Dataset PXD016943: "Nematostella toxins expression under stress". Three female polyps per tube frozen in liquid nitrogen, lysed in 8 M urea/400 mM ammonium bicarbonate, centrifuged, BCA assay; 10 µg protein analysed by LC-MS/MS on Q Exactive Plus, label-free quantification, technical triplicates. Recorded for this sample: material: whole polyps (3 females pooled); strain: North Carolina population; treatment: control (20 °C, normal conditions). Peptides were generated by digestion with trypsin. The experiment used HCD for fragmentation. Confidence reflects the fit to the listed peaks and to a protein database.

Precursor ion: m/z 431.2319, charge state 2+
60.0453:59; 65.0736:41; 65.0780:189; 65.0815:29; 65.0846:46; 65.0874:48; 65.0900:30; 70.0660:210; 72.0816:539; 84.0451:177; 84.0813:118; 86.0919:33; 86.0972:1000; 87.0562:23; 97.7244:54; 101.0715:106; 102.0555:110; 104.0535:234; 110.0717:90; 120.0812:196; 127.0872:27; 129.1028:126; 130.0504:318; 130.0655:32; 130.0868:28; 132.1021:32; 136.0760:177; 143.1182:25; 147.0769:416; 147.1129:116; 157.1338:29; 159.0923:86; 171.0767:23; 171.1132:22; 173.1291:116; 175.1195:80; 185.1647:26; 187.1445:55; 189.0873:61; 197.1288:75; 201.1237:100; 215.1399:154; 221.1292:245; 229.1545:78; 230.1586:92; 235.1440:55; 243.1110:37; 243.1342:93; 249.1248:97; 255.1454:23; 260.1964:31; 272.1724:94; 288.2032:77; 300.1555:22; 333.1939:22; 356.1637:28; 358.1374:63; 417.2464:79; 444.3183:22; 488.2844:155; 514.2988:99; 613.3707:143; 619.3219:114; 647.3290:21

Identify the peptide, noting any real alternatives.
ELMAELR (95%)

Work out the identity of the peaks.
84.0451 Imm-E-H2O, 86.0972 Imm-L/I, 102.0555 a1+, 104.0535 Imm-M, 175.1195 y1+, 215.1399 a2+, 243.1342 b2+, 288.2032 y2+, 356.1637 b3-H2O+, 417.2464 y3+, 488.2844 y4+, 619.3219 y5+